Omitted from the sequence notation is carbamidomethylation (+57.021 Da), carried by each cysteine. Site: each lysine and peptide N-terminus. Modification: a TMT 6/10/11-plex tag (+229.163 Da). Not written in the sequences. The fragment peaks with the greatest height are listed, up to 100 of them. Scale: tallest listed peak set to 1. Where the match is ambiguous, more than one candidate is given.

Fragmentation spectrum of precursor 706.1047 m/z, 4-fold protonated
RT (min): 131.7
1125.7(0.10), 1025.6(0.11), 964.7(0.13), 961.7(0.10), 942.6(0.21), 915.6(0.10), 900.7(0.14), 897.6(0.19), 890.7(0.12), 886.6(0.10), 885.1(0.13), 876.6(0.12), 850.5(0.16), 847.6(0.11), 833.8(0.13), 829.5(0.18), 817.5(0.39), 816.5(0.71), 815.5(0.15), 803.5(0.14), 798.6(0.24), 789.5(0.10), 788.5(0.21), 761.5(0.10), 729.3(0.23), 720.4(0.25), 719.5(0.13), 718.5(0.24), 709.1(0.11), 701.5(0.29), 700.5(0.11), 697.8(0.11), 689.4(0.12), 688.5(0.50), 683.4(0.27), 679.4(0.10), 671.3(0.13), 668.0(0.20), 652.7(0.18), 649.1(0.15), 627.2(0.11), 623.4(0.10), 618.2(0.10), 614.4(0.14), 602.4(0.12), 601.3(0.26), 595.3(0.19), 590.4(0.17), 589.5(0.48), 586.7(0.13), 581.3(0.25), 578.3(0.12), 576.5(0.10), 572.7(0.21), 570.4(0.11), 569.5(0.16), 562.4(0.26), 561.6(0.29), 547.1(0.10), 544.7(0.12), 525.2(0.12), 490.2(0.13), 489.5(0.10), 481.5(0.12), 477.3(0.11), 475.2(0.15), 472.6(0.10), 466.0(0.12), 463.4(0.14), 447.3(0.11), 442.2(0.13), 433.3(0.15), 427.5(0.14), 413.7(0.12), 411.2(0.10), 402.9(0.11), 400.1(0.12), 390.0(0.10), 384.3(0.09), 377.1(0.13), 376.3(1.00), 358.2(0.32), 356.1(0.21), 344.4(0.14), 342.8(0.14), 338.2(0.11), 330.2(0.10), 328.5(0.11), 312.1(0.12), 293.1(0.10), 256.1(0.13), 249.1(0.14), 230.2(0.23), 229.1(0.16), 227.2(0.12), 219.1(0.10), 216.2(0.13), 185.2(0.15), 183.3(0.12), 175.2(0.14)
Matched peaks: 376.3 y1, 475.2 y2, 589.5 y3, 718.5 y4, 964.7 y6, 890.7 y13^2+, 358.2 b1, 601.3 b3, 688.5 b4, 816.5 b5, 701.5 b10^2+ or y4-NH3, 377.1 y1 M+1, 590.4 y3 M+1, 602.4 b3 M+1, 689.4 b4 M+1, 719.5 y4 M+1
Shortlist:
- QQDSQPEEVMDVLEM(ox)VENVK - 0.50
- QQDSQPEEVM(ox)DVLEMVENVK - 0.45
The site of the modification is ambiguous.
Species: Homo sapiens

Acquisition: The sample was prepared from Homo sapiens. The protease used was trypsin. Instrument = Orbitrap Fusion; fragmentation = HCD. MS2 resolution: low (0.5 m/z tolerance).